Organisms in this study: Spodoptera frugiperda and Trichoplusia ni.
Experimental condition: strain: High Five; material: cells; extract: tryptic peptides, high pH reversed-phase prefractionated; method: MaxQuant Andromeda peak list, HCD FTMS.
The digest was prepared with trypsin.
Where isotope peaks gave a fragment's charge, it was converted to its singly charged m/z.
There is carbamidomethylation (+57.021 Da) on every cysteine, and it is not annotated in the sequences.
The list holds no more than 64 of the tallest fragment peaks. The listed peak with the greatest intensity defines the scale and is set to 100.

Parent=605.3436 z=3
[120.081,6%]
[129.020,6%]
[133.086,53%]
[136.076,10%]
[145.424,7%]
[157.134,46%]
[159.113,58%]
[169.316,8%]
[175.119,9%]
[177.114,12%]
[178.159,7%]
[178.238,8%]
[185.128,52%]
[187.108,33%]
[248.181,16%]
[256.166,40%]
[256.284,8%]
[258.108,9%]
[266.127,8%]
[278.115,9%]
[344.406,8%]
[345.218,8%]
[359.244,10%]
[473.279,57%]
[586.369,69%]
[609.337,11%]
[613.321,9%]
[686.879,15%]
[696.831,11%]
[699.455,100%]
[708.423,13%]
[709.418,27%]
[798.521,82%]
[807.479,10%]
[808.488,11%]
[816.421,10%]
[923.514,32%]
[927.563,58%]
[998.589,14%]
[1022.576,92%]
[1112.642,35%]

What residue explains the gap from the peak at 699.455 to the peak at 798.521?
A gap of 99.066 fits valine (V), residue mass 99.068.

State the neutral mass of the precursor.
1813.009 Da, found by subtracting 1.00728 from the m/z and multiplying the difference by 3.

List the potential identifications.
{"ALAVSPYNAEVLLNLAR": "99%"}

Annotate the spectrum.
699.455 is y6+; 798.521 is y7+; 586.369 is y5+; 159.113 is internal VS-CO; 927.563 is y8+; 473.279 is y4+; 185.128 is b2+; 157.134 is a2+; 256.166 is b3+; 1112.642 is y10+; 187.108 is internal VS; 686.879 is y12++; 998.589 is y9+; 359.244 is y3+; 136.076 is Y immonium; 816.421 is b8+; 278.115 is internal YN; 175.119 is y1+

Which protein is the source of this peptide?
Uncharacterized protein LOC118266819 (LOC118266819, A0A9R0D0V6, Spodoptera frugiperda), residues 209 to 225; number of other genes with the same peptide: 2.

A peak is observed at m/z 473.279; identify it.
The ion observed at m/z 473.279 is y4+. It represents the last 4 residues (NLAR), charge 1+.

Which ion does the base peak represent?
The ion observed at m/z 699.455 is y6+. It represents the last 6 residues (LLNLAR), charge 1+.

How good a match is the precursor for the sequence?
m/z (calc) = 605.3439; error = -0.4 ppm.